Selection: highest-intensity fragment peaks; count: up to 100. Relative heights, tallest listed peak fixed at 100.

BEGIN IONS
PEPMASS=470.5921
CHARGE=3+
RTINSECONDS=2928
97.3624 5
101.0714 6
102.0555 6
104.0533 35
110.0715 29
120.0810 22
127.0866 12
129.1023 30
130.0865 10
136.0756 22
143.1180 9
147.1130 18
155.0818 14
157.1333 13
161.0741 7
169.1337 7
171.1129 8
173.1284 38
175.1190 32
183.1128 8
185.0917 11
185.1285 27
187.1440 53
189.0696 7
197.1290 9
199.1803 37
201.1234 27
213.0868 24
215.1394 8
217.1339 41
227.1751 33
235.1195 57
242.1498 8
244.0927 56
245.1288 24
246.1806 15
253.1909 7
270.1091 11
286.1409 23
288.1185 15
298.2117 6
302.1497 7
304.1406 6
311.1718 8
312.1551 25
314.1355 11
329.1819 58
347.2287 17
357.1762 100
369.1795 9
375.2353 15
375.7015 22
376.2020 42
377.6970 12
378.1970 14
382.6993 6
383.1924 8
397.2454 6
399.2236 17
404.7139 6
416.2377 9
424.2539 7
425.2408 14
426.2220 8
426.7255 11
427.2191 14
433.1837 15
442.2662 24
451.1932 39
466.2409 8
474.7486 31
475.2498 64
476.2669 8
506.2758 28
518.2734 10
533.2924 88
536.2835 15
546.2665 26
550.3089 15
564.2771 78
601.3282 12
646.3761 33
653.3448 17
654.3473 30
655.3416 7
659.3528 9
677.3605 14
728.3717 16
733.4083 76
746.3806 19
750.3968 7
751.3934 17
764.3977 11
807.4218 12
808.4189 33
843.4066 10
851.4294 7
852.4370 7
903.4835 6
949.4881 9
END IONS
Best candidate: HPSEILSIGETVK
P(correct): 99%
Competing matches: n/a
Calculated mass: 1408.7562 Da
Explained intensity: 32%
Bonds covered: 10 of 12
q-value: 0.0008
Protein's organism: Paracoccus denitrificans
Fragment matches:
y1	147.11
y2	246.18
y3	347.23
y4	476.27
y5	533.29
y6	646.38
y7	733.41
b2	235.12
b4	451.19
b5	564.28
b6	677.36
b7	764.40
b7²⁺	382.70
y1-H2O	129.10
y1-NH3	130.09
b3-H2O	304.14
b4-H2O	433.18
b5-H2O	546.27
b6-H2O	659.35
b7-H2O	746.38
a5	536.28
internal GET-H2O	270.11
internal GET	288.12
internal PSE	314.14
internal PSEI	427.22
immonium E	102.06
immonium H	110.07

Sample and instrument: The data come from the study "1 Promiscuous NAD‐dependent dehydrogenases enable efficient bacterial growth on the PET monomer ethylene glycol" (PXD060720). The analysed material came from Paracoccus denitrificans SD1. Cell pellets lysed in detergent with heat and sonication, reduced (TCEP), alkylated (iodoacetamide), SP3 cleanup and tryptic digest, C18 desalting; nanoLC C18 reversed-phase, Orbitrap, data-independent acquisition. The sample: material: cells. Proteolysis was carried out with trypsin. These are HCD spectra acquired on Orbitrap Exploris 480.